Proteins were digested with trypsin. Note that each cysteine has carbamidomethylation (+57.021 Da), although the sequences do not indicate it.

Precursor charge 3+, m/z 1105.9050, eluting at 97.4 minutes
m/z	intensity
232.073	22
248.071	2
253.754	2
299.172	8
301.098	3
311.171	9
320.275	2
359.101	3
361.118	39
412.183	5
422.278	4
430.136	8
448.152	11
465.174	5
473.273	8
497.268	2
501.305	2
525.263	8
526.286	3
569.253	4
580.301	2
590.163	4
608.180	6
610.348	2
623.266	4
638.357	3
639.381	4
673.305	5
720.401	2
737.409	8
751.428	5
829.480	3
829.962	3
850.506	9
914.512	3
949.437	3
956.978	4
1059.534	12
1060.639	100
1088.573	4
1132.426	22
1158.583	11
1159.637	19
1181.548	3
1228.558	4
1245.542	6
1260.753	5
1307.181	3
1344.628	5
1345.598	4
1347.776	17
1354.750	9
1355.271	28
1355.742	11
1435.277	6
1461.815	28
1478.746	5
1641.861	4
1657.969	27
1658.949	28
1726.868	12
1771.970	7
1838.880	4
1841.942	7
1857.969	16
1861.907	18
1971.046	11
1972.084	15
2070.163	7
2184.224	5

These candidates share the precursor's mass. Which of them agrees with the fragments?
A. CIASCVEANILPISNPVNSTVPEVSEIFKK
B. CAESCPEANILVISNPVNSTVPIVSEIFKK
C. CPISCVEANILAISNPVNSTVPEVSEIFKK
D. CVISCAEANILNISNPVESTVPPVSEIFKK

B - CAESCPEANILVISNPVNSTVPIVSEIFKK. b and y ions with a match: 4 for A, 19 for B, 4 for C and 6 for D.

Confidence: confident
Peak annotations: b2 = 232.073, internal SC = 248.071, internal ANI = 299.172, internal NPV = 311.171, b3 = 361.118, internal PEAN = 412.183, y3 = 422.278, b4-H2O = 430.136, b4 = 448.152, internal PEANI = 525.263, internal PIVSE = 526.286, b5-H2O = 590.163, b5 = 608.180, y6 = 751.428, y15++ = 829.480, y7 = 850.506, y9 = 1060.639, b10 = 1132.426, b11 = 1245.542, y11 = 1260.753, y12 = 1347.776, y25++ = 1354.750, y13 = 1461.815, y15 = 1657.969, y16 = 1771.970, y18 = 1972.084, y20 = 2184.224